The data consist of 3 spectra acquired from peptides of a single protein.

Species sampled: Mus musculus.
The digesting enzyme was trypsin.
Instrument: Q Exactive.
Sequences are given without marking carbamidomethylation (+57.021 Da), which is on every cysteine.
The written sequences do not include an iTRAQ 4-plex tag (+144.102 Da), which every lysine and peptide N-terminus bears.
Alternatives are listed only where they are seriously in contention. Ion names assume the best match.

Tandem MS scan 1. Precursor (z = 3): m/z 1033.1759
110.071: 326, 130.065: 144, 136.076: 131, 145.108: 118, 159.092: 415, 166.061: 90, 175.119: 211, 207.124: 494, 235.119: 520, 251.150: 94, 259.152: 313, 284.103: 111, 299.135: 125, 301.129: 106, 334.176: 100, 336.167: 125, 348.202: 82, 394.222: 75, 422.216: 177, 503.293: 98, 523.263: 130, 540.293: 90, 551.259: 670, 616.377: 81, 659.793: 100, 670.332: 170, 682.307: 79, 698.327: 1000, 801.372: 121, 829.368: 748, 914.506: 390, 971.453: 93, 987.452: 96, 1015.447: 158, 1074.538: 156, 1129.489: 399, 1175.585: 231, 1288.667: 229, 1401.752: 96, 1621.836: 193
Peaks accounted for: 175.119 y1 +R; 503.293 y5; 616.377 y6 +L; 914.506 y9 +PSN; 1074.538 y10 +C; 1175.585 y11 +T; 1288.667 y12 +L; 1401.752 y13 +I; 1621.836 y15 +GY; 259.152 b1 +N; 422.216 b2 +Y; 551.259 b3 +E; 698.327 b4 +F; 829.368 b5 +M; 1015.447 b6 +W; 1129.489 b7 +N; 682.307 b9²⁺ +PH; 394.222 a2; 523.263 a3; 670.332 a4; 801.372 a5; 987.452 a6; 207.124 int(PH-CO); 235.119 int(PH); 251.150 int(HL); 299.135 int(PSN); 301.129 int(WN); 334.176 int(LGY); 348.202 int(PHL); 110.071 imm. H; 136.076 imm. Y; 159.092 imm. W; 145.108 tag ion
Peptide call: NYEFMWNPHLGYILTCPSNLGTGLR
Est. probability: 0.99

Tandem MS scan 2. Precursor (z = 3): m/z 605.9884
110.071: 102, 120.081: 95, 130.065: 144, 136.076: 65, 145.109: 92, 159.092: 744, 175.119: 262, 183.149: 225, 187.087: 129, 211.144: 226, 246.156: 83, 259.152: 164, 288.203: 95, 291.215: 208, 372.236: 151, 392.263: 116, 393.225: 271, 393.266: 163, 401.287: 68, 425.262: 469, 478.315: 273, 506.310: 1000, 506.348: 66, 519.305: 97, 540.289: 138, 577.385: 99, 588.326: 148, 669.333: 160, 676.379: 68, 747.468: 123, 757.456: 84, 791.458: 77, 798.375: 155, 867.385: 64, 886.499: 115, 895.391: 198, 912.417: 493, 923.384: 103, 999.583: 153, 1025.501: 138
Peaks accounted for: 175.119 y1 +R; 288.203 y2 +L; 425.262 y3 +H; 540.289 y4 +D; 669.333 y5 +E; 798.375 y6 +E; 912.417 y7 +N; 1025.501 y8 +I; 246.156 b1 +T; 393.225 b2 +F; 506.310 b3 +L; 791.458 b5 +VW; 895.391 y7-NH3; 478.315 a3; 110.071 imm. H; 120.081 imm. F; 159.092 imm. W; 145.109 tag ion
Peptide call: TFLVWINEEDHLR
Est. probability: 0.99

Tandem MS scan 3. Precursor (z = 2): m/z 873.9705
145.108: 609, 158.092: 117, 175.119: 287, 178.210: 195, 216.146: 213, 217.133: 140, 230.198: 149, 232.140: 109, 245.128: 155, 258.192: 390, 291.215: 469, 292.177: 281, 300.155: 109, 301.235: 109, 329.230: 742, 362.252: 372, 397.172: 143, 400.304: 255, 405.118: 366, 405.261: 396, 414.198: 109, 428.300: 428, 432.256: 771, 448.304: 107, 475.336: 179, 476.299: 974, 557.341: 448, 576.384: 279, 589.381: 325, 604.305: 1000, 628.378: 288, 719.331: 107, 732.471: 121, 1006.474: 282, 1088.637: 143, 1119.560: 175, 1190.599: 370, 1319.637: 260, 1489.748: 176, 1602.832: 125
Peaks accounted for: 175.119 y1 +R; 232.140 y2 +G; 432.256 y4 +LS; 604.305 y6 +GD; 719.331 y7 +D; 1006.474 y10 +SSL; 1119.560 y11 +L; 1190.599 y12 +A; 1319.637 y13 +E; 1489.748 y15 +AV; 258.192 b1 +L; 329.230 b2 +A; 428.300 b3 +V; 557.341 b4 +E; 628.378 b5 +A; 158.092 y1-NH3; 230.198 a1; 301.235 a2; 400.304 a3; 300.155 int(AVE); 145.108 tag ion
Peptide call: LAVEALSSLDGDLSGR
Est. probability: 0.99

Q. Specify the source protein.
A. Creatine kinase B-type (Ckb, Q04447).

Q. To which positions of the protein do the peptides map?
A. LAVEALSSLDGDLSGR (157-172), TFLVWINEEDHLR (224-236), NYEFMWNPHLGYILTCPSNLGTGLR (268-292).

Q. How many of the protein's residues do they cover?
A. The sequence coverage is 54 of 381 residues, equal to 14%.